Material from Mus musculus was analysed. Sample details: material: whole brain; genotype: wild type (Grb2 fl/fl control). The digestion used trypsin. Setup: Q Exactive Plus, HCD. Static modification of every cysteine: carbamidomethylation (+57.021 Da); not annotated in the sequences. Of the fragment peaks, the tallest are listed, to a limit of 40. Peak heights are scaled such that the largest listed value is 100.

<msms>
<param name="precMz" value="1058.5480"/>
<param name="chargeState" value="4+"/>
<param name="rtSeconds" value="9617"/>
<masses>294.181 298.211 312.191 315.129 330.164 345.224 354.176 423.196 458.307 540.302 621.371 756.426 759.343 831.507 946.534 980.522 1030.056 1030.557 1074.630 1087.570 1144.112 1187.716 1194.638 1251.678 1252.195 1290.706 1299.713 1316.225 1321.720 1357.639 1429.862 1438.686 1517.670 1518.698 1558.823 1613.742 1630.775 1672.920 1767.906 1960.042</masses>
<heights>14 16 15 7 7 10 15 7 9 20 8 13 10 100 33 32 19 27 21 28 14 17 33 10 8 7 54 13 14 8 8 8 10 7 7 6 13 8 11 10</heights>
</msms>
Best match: ALYTACGGVNPQQCLPITLDVGTENEELLKDPLYIGLR
Confidence: probable
Not ruled out: n/a
Modified residues: only the fixed ones
Chemical formula: C186H300N48O60S2
Monoisotopic mass: 4230.1341 Da
Precursor mass error: +6.8 ppm
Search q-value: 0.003
Protein: NADP-dependent malic enzyme (Me1, P06801)
Location: 175-212
Observed mass: 4230.163 Da
Termini: one end was not made by the enzyme
Annotated peaks: 294.181 = internal PIT-H2O; 312.191 = internal PIT; 330.164 = internal TLD; 345.224 = y3; 354.176 = internal PQQ; 458.307 = y4; 540.302 = internal PITLD; 621.371 = y5; 831.507 = y7; 946.534 = y8; 980.522 = y17^2; 1030.056 = y18^2; 1030.557 = y18^2 isotope; 1074.630 = y9; 1087.570 = y19^2; 1144.112 = y20^2; 1187.716 = y10; 1194.638 = y21^2; 1290.706 = y23-H2O^2; 1299.713 = y23^2; 1672.920 = y14; 1767.906 = y32-NH3^2; 1960.042 = y17